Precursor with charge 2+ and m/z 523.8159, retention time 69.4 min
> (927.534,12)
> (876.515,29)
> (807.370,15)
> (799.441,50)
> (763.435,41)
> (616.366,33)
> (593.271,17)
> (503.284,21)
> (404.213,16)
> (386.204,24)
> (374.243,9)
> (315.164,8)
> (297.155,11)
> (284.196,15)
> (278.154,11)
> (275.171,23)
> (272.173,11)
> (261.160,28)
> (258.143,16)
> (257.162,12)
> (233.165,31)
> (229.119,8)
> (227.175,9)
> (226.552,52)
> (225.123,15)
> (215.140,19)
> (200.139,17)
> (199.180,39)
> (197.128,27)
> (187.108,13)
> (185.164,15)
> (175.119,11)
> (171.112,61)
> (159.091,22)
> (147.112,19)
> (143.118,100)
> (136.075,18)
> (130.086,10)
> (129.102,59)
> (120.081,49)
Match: AVLFLVEQK
Match confidence: high
Formula: C50H83N11O13
Calculated monoisotopic mass: 1045.6172 Da
Explained intensity: 61%
Bond coverage: 7 of 8
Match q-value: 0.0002
From protein: S-layer protein (Ferpe_0779, H9UBK3)
Species: Fervidobacterium pennivorans
Neutral mass: 1045.617 Da
Residues the ladder does not order: A1-V2
Marked peaks: a2 = 143.12 | b2 = 171.11 | y1-H2O = 129.10 | immonium F = 120.08 | y6 = 763.44 | y5 = 616.37 | int LF-CO = 233.17 | y7 = 876.52 | int LF = 261.16 | y3-H2O = 386.20 | y2 = 275.17 | y4 = 503.28 | y1 = 147.11 | y2-NH3 = 258.14 | y3 = 404.21 | b3 = 284.20 | y2-H2O = 257.16 | y1-NH3 = 130.09 | int LFL = 374.24 | int VE = 229.12

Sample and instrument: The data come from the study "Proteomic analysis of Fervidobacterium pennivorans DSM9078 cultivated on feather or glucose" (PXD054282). In terms of species, the sample is from Fervidobacterium pennivorans DSM 9078. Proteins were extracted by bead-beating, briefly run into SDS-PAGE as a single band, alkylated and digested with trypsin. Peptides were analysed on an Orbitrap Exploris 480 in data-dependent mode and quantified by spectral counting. The sample: strain: DSM 9078; genome: CP003260. Protease used: trypsin. For these measurements the instrument was Orbitrap Exploris 480.